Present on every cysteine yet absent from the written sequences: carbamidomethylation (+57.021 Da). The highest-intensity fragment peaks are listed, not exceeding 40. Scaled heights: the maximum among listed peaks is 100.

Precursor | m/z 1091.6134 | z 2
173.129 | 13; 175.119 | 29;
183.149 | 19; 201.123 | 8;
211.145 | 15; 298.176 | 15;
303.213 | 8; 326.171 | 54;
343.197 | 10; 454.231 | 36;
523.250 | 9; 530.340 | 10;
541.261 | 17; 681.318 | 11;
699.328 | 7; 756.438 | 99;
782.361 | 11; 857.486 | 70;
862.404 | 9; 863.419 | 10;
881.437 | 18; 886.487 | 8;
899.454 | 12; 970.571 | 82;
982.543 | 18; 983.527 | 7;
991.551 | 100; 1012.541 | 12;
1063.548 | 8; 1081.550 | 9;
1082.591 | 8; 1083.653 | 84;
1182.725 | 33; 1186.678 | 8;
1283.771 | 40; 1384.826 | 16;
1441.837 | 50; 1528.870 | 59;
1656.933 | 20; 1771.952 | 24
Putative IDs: unknown

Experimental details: Proteolysis was carried out with trypsin. Recorded on Q Exactive.